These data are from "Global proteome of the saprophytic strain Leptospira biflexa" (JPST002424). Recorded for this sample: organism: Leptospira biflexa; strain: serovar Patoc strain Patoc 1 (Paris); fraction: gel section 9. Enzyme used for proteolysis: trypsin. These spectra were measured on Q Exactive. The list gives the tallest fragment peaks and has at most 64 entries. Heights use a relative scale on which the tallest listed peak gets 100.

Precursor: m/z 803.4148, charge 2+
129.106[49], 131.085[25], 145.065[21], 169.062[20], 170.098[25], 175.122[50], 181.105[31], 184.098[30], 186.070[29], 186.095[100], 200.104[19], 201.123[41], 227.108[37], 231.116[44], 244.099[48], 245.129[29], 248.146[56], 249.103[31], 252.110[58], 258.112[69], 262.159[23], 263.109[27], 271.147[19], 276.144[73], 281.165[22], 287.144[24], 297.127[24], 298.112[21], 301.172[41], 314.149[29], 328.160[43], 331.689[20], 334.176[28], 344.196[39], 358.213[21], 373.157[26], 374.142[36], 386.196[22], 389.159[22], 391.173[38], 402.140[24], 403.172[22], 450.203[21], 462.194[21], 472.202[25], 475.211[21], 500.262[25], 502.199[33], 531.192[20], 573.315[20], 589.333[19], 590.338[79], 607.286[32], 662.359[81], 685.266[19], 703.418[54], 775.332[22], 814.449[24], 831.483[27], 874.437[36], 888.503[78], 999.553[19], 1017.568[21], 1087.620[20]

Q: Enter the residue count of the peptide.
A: 15 amino acid residues.

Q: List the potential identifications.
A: QFDQAQGQLGSALSR
Confidence: very high, 99%
Also possible: none

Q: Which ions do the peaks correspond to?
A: 175.122 = y1; 245.129 = y2-17; 248.146 = a2; 262.159 = y2; 276.144 = b2; 314.149 = int QGQ; 358.213 = y3-17; 373.157 = b3-18; 374.142 = b3-17; 391.173 = b3; 500.262 = y10-17(2+); 502.199 = b4-17; 573.315 = y6-17; 590.338 = y6; 703.418 = y7; 775.332 = b7; 814.449 = y8-17; 831.483 = y8; 888.503 = y9; 999.553 = y10-17; 1087.620 = y11

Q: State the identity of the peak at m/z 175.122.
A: The peak at m/z 175.122 comes from y1, that is, the last residue (R), charge 1+.

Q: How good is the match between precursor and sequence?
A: From the calculated m/z, 803.4026, an error of +15.2 ppm follows.

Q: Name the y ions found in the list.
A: y1, y2, y6, y7, y8, y9 and y11.